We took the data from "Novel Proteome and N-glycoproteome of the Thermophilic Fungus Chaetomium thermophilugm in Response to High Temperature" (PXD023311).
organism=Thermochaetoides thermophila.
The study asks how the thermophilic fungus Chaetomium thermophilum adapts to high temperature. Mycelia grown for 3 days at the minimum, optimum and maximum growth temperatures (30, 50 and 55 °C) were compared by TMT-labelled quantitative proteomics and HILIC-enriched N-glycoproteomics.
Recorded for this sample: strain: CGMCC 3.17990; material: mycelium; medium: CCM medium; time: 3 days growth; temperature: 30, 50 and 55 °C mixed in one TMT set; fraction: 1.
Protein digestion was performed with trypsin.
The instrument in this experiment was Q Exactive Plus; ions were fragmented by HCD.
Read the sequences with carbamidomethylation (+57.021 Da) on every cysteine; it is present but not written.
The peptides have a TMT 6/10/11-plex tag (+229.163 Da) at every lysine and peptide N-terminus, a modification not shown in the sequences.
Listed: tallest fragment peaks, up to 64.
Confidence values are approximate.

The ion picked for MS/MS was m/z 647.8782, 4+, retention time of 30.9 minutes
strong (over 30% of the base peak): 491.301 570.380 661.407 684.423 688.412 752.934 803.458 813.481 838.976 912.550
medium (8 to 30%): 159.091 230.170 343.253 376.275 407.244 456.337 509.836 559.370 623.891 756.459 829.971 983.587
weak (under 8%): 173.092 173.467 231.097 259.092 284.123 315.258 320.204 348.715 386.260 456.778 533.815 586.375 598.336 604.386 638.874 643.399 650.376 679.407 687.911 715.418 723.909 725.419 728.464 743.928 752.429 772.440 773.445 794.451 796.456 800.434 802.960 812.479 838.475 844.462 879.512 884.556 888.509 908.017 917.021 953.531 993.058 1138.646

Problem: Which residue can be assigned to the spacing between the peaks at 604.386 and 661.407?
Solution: Delta = 57.021; match: glycine (G) (residue mass 57.021).

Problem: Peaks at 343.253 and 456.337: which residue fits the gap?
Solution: The spacing of 113.084 matches leucine or isoleucine (L/I), whose residue mass is 113.084.

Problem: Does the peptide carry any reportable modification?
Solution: No, none to report.

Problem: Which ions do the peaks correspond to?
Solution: {"376.28": "y1 +K", "491.30": "y2 +D", "604.39": "y3 +I", "661.41": "y4 +G", "509.84": "y5^2 +K", "559.37": "y6^2 +V", "623.89": "y7^2 +E", "688.41": "y8^2 +E", "752.93": "y9^2 +E", "803.46": "y10^2 +T", "838.98": "y11^2 +A", "888.51": "y12^2 +V", "917.02": "y13^2 +G", "343.25": "b1 +I", "456.34": "b2 +I", "570.38": "b3 +N", "756.46": "b4 +W", "813.48": "b5 +G", "912.55": "b6 +V", "983.59": "b7 +A", "993.06": "b14^2", "586.38": "y3-18", "643.40": "y4-18", "679.41": "y8-18^2", "743.93": "y9-18^2", "794.45": "y10-18^2", "829.97": "y11-18^2", "879.51": "y12-18^2", "908.02": "y13-18^2", "796.46": "b5-17", "315.26": "a1", "728.46": "a4", "884.56": "a6", "173.09": "internal AT", "231.10": "internal TE", "259.09": "internal EE", "715.42": "internal EEVK", "159.09": "Imm-W", "230.17": "whole tag"}

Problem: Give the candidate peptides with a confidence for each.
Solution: IINWGVATEEEVKGIDK
Match probability: 99%

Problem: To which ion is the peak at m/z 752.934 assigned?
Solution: m/z 752.934, ion y9^2, the last 9 residues (EEEVKGIDK), charge 2+.

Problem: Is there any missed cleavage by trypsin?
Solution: 1 in total, after K13.

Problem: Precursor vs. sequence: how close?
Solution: From the calculated m/z, 647.8780, an error of +0.3 ppm follows.

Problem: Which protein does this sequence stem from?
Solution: Pyruvate dehydrogenase E1 component subunit alpha, mitochondrial (CTHT_0069820, G0SHF3, Chaetomium thermophilum), residues 343 to 359.